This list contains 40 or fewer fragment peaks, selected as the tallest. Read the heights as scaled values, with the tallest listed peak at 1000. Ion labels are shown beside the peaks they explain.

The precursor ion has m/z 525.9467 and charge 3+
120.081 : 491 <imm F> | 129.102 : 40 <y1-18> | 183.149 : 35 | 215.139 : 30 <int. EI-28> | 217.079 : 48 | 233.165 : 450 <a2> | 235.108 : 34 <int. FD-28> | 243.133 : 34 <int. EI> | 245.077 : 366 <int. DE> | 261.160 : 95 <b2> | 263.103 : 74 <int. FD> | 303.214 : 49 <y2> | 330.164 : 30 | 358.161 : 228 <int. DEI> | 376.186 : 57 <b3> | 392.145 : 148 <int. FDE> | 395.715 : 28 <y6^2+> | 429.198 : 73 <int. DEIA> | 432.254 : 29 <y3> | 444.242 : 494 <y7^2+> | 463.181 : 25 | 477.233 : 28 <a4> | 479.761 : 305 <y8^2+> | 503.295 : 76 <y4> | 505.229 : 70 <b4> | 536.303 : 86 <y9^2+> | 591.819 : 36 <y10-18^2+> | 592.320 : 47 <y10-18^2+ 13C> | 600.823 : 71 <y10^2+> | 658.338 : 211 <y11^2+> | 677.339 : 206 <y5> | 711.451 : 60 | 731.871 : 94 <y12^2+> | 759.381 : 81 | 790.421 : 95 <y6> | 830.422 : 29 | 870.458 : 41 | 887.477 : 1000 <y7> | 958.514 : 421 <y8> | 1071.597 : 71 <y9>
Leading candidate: LFDEIAPLC[Propionamide]AERK
Match confidence: strong, 90%
Other possibilities: none close
Formula: C70H114N18O21S | Precursor mass error: +3.6 ppm | Share of listed intensity explained: 94% | Bonds covered: 11 of 12 | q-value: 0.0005 | From protein: Large ribosomal subunit protein bL17 (rplQ, B2UL54) | Residues: 79-91 | Measured neutral mass: 1574.818 Da | Order not shown by the fragments: R12-K13

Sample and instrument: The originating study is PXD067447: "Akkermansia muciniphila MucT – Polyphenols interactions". This one is from Akkermansia muciniphila ATCC BAA-835. The peptides result from digestion with trypsin. Measured on Orbitrap Exploris 480 (HCD).